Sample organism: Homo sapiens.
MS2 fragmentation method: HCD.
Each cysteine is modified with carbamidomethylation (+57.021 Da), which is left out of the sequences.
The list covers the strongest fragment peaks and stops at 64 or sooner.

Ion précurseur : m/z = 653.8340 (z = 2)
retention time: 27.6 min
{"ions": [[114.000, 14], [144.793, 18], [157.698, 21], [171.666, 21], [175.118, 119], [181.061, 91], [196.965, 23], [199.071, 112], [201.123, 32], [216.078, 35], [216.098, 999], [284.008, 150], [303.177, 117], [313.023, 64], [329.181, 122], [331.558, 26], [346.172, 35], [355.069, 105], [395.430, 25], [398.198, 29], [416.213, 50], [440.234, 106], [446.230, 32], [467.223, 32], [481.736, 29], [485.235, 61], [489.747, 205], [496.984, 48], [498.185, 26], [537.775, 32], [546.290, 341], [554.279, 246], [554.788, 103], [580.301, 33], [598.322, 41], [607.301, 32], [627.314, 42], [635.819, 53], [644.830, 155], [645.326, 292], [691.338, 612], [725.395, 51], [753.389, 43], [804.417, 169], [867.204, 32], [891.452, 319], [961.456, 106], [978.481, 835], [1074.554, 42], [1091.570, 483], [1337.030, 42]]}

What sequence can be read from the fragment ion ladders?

Given a precursor m/z of 653.8340 and a charge of 2+, the neutral mass equals 1305.653 Da.

The y ions, taken from the C-terminus, build up from water plus a proton (19.018):
y1 175.118: +156.100 = R
y2 303.177: +128.059 = Q
y3 440.234: +137.057 = H
y4 554.279: +114.045 = N
y5 691.338: +137.059 = H
y6 804.417: +113.079 = L/I
y7 891.452: +87.035 = S
y8 978.481: +87.029 = S
y9 1091.570: +113.089 = L/I
MH+ exceeds the last y ion by 215.09, corresponding to possibly N + T, or Q + S

b ladder as read from the N-terminus, with a proton (1.007) as the base:
b2 216.098: +215.091 = possibly N + T, or Q + S
b3 329.181: +113.083 = L/I
b4 416.213: +87.032 = S
b(n) 753.389: +337.176 = residues not identified by this step

Putting the steps together: (215.091 Da)LSSLHNHQR. This is not a full sequence. I and L are not distinguished.

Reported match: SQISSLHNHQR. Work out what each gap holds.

215.091 = SQ (calculated 215.091)
Its calculated mass is 1305.654 Da, and the precursor gives 1305.653.

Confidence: almost certain, 99%
Annotation: 175.118 y_1, 303.177 y_2, 440.234 y_3, 554.279 y_4, 691.338 y_5, 346.172 y_5++, 804.417 y_6, 891.452 y_7, 446.230 y_7++, 978.481 y_8, 489.747 y_8++, 1091.570 y_9, 546.290 y_9++, 216.098 b_2, 329.181 b_3, 416.213 b_4, 753.389 b_7, 961.456 y_8-NH3, 537.775 y_9-NH3++, 199.071 b_2-NH3, 485.235 b_5-H2O, 598.322 b_6-H2O, 725.395 a_7, 644.830 precursor-H2O++, 645.326 precursor-NH3++, 201.123 internal-IS